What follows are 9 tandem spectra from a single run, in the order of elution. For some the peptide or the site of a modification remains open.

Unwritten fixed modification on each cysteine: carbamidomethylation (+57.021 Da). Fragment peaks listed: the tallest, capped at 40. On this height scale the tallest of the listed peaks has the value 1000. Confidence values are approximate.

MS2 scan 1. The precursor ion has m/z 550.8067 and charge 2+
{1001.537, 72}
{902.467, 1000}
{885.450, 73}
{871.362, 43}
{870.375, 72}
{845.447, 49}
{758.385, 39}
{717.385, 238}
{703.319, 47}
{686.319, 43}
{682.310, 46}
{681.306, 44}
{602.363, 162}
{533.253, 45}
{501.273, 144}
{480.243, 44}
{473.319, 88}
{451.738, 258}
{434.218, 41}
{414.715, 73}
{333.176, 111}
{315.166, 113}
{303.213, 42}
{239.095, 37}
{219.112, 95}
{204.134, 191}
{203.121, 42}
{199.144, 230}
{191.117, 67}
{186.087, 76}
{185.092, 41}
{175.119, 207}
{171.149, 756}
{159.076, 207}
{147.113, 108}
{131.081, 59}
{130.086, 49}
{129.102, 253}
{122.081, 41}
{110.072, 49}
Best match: VVGQDEAVKR, probability 99%
Intensity explained: 65%
Fragment assignments: 902.467 y8 | 171.149 a2 | 451.738 y8 2+ | 717.385 y6 | 199.144 b2 | 175.119 y1 | 602.363 y5 | 501.273 y9 2+ | 473.319 y4 | 186.087 int. GQ | 414.715 y7-NH3 2+ | 885.450 y8-NH3 | 1001.537 y9 | 845.447 y7 | 682.310 b7-NH3 | 303.213 y2

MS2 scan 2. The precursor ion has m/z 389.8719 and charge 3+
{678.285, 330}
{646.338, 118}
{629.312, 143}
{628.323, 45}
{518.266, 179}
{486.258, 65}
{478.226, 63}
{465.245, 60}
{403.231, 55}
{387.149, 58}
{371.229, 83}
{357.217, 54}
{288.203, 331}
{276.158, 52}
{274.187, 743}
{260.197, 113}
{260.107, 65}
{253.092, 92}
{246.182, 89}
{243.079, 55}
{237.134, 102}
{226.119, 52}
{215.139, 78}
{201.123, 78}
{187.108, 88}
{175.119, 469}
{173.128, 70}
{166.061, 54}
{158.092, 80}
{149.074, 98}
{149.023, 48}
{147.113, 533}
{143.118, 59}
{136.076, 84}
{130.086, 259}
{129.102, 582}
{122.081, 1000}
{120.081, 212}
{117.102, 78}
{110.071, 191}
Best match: LVHDAEQEVK, probability 90%
Intensity explained: 30%
Fragment assignments: 129.102 y1-H2O | 147.113 y1 | 130.086 y1-NH3 | 110.071 H immonium | 518.266 b5-H2O | 246.182 y2 | 486.258 y4-NH3 | 478.226 y8 2+ | 465.245 b4 | 387.149 int. EQE | 357.217 y3-H2O

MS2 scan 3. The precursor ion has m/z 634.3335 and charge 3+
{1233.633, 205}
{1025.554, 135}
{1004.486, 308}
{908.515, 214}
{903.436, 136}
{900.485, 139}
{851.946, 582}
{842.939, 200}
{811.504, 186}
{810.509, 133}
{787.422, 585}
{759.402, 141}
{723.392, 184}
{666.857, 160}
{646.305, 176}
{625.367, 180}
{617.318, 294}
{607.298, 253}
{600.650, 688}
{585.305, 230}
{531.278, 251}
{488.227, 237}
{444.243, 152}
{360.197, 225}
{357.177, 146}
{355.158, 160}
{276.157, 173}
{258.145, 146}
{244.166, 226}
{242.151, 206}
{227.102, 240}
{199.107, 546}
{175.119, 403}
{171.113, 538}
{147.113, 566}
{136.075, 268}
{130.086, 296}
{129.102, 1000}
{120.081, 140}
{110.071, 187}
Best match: TPEGALVTKTEKDSPAEK, probability 99%
Intensity explained: 71%
Fragment assignments: 129.102 y1-H2O | 600.650 y17 3+ | 787.422 y15 2+ | 851.946 y16 2+ | 147.113 y1 | 199.107 b2 | 171.113 a2 | 1004.486 y9 | 130.086 y1-NH3 | 617.318 y11 2+ | 531.278 y5 | 227.102 int. PE | 242.151 int. GAL | 1233.633 y11 | 842.939 y16-H2O 2+ | 723.392 y13 2+ | 646.305 y6 | 276.157 y2 | 355.158 int. PEGA | 666.857 y12 2+ | 444.243 y4 | 258.145 y2-H2O | 900.485 y17 2+ | 903.436 y8

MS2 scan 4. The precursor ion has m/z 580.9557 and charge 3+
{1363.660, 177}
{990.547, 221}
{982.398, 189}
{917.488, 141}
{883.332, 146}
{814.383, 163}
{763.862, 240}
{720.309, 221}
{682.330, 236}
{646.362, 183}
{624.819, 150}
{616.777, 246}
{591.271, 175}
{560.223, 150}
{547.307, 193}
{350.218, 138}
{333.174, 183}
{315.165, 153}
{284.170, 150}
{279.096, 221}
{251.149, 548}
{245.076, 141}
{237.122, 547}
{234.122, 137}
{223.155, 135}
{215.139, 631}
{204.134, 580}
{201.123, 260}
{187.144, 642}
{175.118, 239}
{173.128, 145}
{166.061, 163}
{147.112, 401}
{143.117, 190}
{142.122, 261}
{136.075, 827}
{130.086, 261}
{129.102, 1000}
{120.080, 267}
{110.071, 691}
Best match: ITYDEETDKVTLEGK, probability 99%
Intensity explained: 58%
Fragment assignments: 129.102 y1-H2O | 136.075 Y immonium | 187.144 a2 | 215.139 b2 | 204.134 y2 | 147.112 y1 | 130.086 y1-NH3 | 201.123 int. VT | 763.862 y13 2+ | 682.330 y12 2+ | 279.096 int. YD | 990.547 y9 | 547.307 y5 | 333.174 y3 | 1363.660 y12 | 814.383 y14 2+ | 315.165 y3-H2O | 624.819 y11 2+ | 173.128 int. VT-CO | 245.076 int. DE

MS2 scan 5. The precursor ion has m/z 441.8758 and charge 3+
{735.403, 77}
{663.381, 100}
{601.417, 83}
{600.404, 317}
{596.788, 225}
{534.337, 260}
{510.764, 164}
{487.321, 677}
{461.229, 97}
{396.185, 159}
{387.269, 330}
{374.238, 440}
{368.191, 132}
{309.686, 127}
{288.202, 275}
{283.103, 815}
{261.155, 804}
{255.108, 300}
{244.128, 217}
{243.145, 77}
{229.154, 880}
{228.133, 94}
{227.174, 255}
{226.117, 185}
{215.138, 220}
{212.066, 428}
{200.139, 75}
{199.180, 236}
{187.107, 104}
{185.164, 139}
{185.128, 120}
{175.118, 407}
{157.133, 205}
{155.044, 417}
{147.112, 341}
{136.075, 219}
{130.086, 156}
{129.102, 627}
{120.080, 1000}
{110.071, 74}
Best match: MGDVMGDLSSRR, probability 90%
Intensity explained: 9%
Fragment assignments: 175.118 y1 | 596.788 y11 2+ | 510.764 y9 2+ | 309.686 y5 2+ | 461.229 y8 2+

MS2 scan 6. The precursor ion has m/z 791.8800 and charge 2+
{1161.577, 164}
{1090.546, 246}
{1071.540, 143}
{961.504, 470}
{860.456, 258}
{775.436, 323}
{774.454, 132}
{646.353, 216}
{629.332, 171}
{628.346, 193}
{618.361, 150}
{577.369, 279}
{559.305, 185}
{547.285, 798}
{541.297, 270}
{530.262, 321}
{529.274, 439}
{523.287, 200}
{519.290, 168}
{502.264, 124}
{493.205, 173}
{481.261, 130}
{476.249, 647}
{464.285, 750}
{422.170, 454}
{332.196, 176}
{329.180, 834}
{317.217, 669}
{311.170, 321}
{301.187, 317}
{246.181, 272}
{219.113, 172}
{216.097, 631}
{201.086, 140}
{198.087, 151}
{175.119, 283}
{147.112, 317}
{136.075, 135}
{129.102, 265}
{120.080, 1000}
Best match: [-17.0265]-QYFAETDQTVNKR, probability 90%
Intensity explained: 34%
Fragment assignments: 120.080 F immonium | 329.180 int. QTV | 961.504 y8 | 422.170 b3 | 311.170 int. QTV-H2O | 175.119 y1 | 860.456 y7 | 1090.546 y9 | 493.205 b4 | 1161.577 y10 | 136.075 Y immonium | 481.261 y8 2+

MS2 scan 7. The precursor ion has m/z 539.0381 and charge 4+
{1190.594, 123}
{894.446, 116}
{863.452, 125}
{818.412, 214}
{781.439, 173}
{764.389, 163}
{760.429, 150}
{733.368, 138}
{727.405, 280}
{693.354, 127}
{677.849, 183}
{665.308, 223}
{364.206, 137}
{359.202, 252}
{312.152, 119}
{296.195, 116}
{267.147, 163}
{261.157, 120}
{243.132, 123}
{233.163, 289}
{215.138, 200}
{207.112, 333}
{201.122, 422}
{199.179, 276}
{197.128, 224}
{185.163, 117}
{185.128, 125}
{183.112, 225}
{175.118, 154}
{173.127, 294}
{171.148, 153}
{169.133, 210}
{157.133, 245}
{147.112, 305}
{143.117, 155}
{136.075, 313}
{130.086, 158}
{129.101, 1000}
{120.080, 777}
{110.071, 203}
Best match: EVLESIQPVVEKHPEYEK, probability 60%; or another sequence or form, probability 40%
Fragment assignments: 129.101 y1-H2O | 201.122 a2 | 136.075 Y immonium | 147.112 y1 | 665.308 y5 | 110.071 H immonium | 677.849 y11 2+ | 130.086 y1-NH3 | 733.368 y12-NH3 2+ | 296.195 int. PVV

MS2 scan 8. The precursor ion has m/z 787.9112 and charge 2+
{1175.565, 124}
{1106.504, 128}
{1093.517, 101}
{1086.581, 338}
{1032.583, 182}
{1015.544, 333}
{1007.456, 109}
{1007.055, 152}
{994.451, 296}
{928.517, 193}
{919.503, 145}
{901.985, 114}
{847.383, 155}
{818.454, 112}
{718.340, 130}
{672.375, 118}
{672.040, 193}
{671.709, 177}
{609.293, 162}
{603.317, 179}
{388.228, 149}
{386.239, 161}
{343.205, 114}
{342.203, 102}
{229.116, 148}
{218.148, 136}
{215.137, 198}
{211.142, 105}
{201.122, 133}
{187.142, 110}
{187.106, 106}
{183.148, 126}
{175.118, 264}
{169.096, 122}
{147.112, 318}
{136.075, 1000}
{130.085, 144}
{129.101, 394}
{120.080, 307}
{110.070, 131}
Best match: IDLM[+15.9949]ASGQELIVNR, probability 99%
Intensity explained: 22%
Fragment assignments: 1086.581 y10 | 1015.544 y9 | 175.118 y1 | 928.517 y8 | 388.228 y3 | 229.116 b2 | 201.122 a2 | 342.203 b3

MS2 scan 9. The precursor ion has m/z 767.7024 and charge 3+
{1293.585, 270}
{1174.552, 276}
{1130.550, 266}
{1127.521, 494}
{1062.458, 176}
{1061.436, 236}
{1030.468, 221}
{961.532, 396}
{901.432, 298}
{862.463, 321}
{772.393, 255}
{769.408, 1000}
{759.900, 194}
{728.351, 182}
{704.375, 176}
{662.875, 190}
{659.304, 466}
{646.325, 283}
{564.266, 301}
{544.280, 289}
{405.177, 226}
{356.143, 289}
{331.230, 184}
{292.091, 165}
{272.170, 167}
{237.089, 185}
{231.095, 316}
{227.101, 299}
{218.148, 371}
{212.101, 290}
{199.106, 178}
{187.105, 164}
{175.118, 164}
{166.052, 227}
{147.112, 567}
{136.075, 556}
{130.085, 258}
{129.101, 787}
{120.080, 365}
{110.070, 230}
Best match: KLPDYAEDELPEEIDSANPR, probability 90%
Intensity explained: 31%
Fragment assignments: 136.075 Y immonium | 1127.521 y10 | 659.304 y6 | 564.266 y10 2+ | 901.432 y8 | 544.280 y5 | 356.143 int. PEE | 1174.552 b10 | 772.393 y7 | 1030.468 y9 | 272.170 y2 | 175.118 y1

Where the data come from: Conditions of this sample: organism: human gut metagenome; material: feces (ex vivo cultured gut microbiota). Enzyme used for proteolysis: trypsin. Instrument: Orbitrap Exploris 480, HCD.